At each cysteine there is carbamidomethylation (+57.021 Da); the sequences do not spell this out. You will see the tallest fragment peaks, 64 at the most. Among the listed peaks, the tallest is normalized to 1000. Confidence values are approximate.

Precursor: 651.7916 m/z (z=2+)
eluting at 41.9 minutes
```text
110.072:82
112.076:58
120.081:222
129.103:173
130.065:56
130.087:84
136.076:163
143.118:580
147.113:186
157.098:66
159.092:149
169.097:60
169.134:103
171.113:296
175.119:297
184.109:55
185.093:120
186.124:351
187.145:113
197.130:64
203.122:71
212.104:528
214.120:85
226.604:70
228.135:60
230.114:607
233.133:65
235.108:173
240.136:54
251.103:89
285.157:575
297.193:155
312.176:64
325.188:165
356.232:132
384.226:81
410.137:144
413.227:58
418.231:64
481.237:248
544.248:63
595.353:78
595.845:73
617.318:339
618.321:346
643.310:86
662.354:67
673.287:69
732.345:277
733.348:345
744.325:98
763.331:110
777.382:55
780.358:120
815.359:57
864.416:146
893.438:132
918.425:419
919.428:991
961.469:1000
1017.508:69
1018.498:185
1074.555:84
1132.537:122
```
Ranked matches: {"DFM(+15.99)IQGGDFEK": "probable, 90%"}
PTMs: oxidation on M3 | Formula: C57H83N13O20S | Monoisotopic mass: 1301.5598 Da | Precursor error: +6.8 ppm | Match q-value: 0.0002 | Source protein: Photosynthetic NDH subunit of lumenal location 5, chloroplastic (PNSL5, Q9ASS6) | Location: 148-158 | Species: Arabidopsis thaliana | Precursor neutral mass: 1301.569 Da
Fragment assignments:
* 120.08 = imm. F
* 147.11 = y1+
* 129.10 = y1-H2O+
* 235.11 = a2+
* 410.14 = b3+
* 893.44 = y8+
* 780.36 = y7+
* 763.33 = y7-NH3+
* 130.09 = y1-NH3+

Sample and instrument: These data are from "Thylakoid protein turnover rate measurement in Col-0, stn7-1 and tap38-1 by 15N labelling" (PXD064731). The sample analysed here came from Arabidopsis thaliana. The study asks how state transitions affect thylakoid protein turnover in Arabidopsis. In vivo 15N labelling was used to measure turnover rates in wild type Col-0 and in stn7-1 and tap38-1 knockout mutants, which are locked in State I and State II respectively. Only two wild-type runs, at labelling time points T0 and T1, are present here. Experimental condition: strain: Col-0; genotype: wild type; treatment: 15N metabolic labelling. The sample was digested using trypsin. Instrument: Orbitrap Exploris 240; fragmentation: HCD.